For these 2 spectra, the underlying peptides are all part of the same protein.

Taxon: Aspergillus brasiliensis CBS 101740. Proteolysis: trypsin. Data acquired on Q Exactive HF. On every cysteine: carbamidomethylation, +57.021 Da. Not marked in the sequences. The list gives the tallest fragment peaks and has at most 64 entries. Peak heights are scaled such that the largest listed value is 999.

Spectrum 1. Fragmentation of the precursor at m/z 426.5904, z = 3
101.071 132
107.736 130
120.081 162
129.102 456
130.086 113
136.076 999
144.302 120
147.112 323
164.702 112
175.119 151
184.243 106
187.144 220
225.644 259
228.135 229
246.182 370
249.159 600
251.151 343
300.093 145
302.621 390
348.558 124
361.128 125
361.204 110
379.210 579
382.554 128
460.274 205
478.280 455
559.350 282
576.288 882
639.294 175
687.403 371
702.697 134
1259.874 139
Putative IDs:
1. IHQVIGAVVDVK, probability 0.99
What each peak is: [(101.07, "Imm-Q"), (129.10, "y1-18"), (130.09, "y1-17"), (147.11, "y1"), (228.14, "int. GAV"), (246.18, "y2"), (251.15, "b2"), (361.20, "y3"), (379.21, "b3"), (460.27, "y4"), (478.28, "b4"), (559.35, "y5"), (687.40, "y7")]

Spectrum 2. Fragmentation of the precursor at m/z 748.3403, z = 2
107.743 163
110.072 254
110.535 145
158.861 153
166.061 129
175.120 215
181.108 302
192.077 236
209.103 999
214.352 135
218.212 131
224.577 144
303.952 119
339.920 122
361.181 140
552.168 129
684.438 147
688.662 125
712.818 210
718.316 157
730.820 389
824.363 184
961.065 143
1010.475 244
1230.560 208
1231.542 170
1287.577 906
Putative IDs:
1. AHGGYSVFCGVGER, probability 0.99
What each peak is: [(110.07, "Imm-H"), (175.12, "y1"), (181.11, "a2"), (209.10, "b2"), (361.18, "y3"), (712.82, "y13^2"), (824.36, "y7"), (1010.48, "y9"), (1230.56, "y11"), (1287.58, "y12")]

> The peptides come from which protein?
ATP synthase subunit beta (ASPBRDRAFT_228390, A0A1L9UZR1).

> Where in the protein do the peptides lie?
IHQVIGAVVDVK (50-61), AHGGYSVFCGVGER (214-227).

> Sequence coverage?
Coverage by residue: 26 of 518 (5%).